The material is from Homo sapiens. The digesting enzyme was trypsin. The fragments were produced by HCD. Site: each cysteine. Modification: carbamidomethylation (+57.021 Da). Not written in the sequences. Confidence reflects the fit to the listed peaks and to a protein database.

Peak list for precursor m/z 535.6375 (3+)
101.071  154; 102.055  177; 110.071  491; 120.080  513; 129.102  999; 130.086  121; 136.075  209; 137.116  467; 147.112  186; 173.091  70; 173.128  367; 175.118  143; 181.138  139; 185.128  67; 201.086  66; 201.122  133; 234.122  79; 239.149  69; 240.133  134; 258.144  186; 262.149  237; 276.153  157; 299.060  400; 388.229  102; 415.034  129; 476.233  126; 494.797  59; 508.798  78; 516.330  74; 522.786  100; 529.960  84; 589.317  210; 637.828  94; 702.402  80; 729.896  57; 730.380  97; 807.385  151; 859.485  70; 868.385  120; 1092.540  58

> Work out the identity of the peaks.
147.112 [y1 +K] | 276.153 [y2 +E] | 476.233 [y4 +AE] | 589.317 [y5 +L] | 702.402 [y6 +L] | 1092.540 [y9 +FDQ] | 388.229 [b6^2+] | 508.798 [b8^2+ +QL] | 729.896 [b12^2+] | 129.102 [y1-H2O] | 130.086 [y1-NH3] | 258.144 [y2-H2O] | 730.380 [y12-NH3^2+] | 239.149 [b2-H2O] | 240.133 [b2-NH3] | 120.080 [b2-H2O^2+] | 529.960 [precursor-NH3^3+] | 101.071 [Imm-Q] | 102.055 [Imm-E]

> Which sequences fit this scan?
- KQKKFDQLLAEEK (0.99)

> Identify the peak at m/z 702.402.
Identity of m/z 702.402: y6 - the last 6 residues (LLAEEK), charge 1+.

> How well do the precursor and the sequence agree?
Calculation gives m/z 535.6384, hence an error of -1.7 ppm.

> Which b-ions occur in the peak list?
b6, b8 and b12.